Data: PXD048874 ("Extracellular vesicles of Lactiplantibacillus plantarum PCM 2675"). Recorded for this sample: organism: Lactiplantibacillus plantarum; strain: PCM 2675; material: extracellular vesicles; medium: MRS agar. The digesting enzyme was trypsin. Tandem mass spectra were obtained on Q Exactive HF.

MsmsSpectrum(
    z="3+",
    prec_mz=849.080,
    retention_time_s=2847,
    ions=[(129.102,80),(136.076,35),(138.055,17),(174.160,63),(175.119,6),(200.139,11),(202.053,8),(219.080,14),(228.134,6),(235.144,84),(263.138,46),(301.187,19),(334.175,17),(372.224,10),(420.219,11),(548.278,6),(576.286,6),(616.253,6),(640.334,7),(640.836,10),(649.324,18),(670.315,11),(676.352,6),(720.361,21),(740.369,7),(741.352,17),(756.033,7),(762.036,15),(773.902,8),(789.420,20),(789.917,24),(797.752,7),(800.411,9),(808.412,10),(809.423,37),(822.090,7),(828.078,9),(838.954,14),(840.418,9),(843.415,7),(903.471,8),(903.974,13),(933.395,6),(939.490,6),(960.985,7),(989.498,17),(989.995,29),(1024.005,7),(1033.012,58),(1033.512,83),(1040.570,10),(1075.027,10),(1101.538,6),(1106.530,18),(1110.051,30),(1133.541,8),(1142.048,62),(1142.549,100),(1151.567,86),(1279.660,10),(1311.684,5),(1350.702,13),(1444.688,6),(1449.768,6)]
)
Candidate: YVAM[Oxidation]SGDEVGAVAKPDVVATSGSYR
Posterior probability: 99%
Alternative assignments: n/a
Backbone bonds with an ion: 17 of 24
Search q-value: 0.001
Observed mass: 2544.218 Da
Peptide ends: one end was not made by the enzyme
Residues whose order the peaks leave open: Y1-V2, G10-A11, P15-D16, T20-Y24
Ion assignments: 136.076 is Y immonium | 175.119 is y(1) | 200.139 is internal AK | 219.080 is internal AM[Oxidation] | 228.134 is internal VGA | 235.144 is a(2) | 263.138 is b(2) | 334.175 is b(3) | 576.286 is y(11)(2+) | 640.334 is y(12)(2+) | 640.836 is y(12)(2+) M+1 | 670.315 is y(6) | 741.352 is y(7) | 789.420 is y(16)(2+) | 789.917 is y(16)(2+) M+1 | 838.954 is y(17)(2+) | 840.418 is y(8) | 903.471 is y(18)(2+) | 903.974 is y(18)(2+) M+1 | 939.490 is y(9) | 960.985 is y(19)(2+) | 989.498 is y(20)(2+) | 989.995 is y(20)(2+) M+1 | 1033.012 is y(21)(2+) | 1033.512 is y(21)(2+) M+1 | 1106.530 is y(22)(2+) | 1110.051 is y(23)-CH4SO(2+) | 1142.048 is y(23)(2+) | 1142.549 is y(23)(2+) M+1 | 1151.567 is y(11) | 1279.660 is y(12) | 1350.702 is y(13) | 1449.768 is y(14)